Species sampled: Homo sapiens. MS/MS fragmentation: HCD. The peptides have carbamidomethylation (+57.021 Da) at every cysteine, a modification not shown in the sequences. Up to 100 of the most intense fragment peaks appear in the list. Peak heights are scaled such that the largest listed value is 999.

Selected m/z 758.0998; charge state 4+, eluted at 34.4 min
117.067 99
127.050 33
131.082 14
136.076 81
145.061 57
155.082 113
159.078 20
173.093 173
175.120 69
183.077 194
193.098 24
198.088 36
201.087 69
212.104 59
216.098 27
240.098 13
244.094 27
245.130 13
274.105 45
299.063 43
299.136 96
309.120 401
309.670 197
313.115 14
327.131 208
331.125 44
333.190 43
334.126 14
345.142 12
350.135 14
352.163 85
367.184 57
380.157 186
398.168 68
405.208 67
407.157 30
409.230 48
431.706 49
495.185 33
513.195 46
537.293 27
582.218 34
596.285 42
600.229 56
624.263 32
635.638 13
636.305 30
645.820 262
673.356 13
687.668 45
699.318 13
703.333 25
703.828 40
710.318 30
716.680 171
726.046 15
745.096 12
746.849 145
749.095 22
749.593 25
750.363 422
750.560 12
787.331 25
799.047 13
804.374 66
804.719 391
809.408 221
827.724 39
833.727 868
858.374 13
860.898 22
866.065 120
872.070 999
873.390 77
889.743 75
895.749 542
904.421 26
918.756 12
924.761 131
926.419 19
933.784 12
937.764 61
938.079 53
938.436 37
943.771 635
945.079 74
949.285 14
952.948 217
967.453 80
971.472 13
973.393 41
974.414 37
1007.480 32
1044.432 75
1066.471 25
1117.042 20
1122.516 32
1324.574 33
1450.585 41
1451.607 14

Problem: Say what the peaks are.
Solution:
mz,ion
175.120,y1
333.190,y3
309.670,y5++
367.184,y6++
431.706,y7++
596.285,y10++
645.820,y11++
703.333,y12++
746.849,y13++
860.898,y15++
904.421,y16++
952.948,y17++
635.638,y17+++
687.668,y18+++
716.680,y19+++
750.363,y20+++
804.719,y21+++
833.727,y22+++
872.070,y23+++
895.749,y24+++
924.761,y25+++
943.771,y26+++
967.453,y27+++
201.087,b2
345.142,b4
974.414,y8-NH3
183.077,b2-H2O
240.098,b3-H2O
327.131,b4-H2O
398.168,b5-H2O
513.195,b6-H2O
600.229,b7-H2O
173.093,a2
117.067,int(GS-CO)
127.050,int(GS-H2O)
131.082,int(SA-CO)
145.061,int(GS)
159.078,int(SA)
198.088,int(AGS-H2O)
216.098,int(AGS)
274.105,int(SAD)
331.125,int(GSAD)
136.076,imm Y

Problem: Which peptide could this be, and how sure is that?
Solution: EAGSADSYTSRPSLDSDVSLEEDRESAR (very high)

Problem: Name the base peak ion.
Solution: The peak at m/z 872.070 comes from y23+++, that is, the last 23 residues (DSYTSRPSLDSDVSLEEDRESAR), charge 3+.

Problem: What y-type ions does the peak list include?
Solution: y1, y3, y5, y6, y7, y10, y11, y12, y13, y15, y16, y17, y18, y19, y20, y21, y22, y23, y24, y25, y26 and y27.

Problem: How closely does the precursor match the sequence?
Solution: The computed m/z is 758.0946; the error is therefore +6.8 ppm.

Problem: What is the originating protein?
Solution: Voltage-dependent L-type calcium channel subunit beta-3 (CACNB3, P54284), residues 14 to 41.